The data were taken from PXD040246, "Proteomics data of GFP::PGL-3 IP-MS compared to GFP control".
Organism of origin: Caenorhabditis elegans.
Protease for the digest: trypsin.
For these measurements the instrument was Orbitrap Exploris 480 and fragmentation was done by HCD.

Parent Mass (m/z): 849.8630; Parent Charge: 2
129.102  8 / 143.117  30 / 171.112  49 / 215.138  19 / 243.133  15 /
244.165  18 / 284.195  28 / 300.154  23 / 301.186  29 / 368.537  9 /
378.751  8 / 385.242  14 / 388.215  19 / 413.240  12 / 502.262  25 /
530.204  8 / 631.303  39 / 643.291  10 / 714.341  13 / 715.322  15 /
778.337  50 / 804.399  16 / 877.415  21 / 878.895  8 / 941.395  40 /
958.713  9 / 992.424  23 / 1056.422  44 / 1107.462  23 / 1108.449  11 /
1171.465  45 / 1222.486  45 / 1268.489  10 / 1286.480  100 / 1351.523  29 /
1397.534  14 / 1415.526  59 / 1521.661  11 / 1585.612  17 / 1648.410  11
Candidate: LGLEDDDYM(ox)ENSGPK (prob. 99%)
Elemental formula: C70H107N17O30S
Error: +1.4 ppm
Backbone bonds with an ion: 13 of 14
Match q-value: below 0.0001
Protein: Isoform b of Serine/threonine-protein phosphatase 4 regulatory subunit 1 (ppfr-1, G5ECH5-3)
Residues: 571-585
Organism: Caenorhabditis elegans
Neutral mass: 1697.711 Da
Identified fragments: 1286.480 = y11, 1415.526 = y12, 778.337 = y7, 171.112 = b2, 1171.465 = y10, 1222.486 = y11-64, 1056.422 = y9, 941.395 = y8, 631.303 = y6, 143.117 = a2, 1351.523 = y12-64, 301.186 = y3, 284.195 = b3, 502.262 = y5, 992.424 = y9-64, 300.154 = internal GLE, 1107.462 = y10-64, 388.215 = y4, 215.138 = internal LE-28, 244.165 = y2, 1585.612 = y14, 243.133 = internal LE, 385.242 = a4, 714.341 = y7-64, 413.240 = b4, 643.291 = b6, 129.102 = y1-18